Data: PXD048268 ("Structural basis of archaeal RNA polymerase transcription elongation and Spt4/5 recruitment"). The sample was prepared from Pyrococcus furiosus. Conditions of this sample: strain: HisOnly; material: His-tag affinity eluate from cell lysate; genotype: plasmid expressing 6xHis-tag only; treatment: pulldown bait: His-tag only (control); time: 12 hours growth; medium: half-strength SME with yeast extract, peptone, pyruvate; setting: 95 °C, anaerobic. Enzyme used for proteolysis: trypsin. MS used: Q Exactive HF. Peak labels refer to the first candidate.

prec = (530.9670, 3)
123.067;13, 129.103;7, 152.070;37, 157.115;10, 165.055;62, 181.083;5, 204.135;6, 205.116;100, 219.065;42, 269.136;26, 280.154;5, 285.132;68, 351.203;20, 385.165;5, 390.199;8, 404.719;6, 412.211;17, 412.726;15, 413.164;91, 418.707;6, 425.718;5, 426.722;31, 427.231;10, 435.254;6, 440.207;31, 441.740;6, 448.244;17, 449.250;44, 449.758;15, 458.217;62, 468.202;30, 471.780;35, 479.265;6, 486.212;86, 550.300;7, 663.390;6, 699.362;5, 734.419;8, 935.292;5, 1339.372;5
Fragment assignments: 204.14 (y2+ +GK); 351.20 (y3+ +F); 479.27 (y4+ +Q); 550.30 (y5+ +A); 663.39 (y6+ +L); 734.42 (y7+ +A); 129.10 (y1-H2O+)
Peptide matches:
1) TTTVANIGVALAQFGK, 0.90
Mods: none
Molecular formula: C71H119N19O22
Precursor mass error: +0.9 ppm
Cleavages seen: 6 of 15
Precursor neutral mass: 1589.879 Da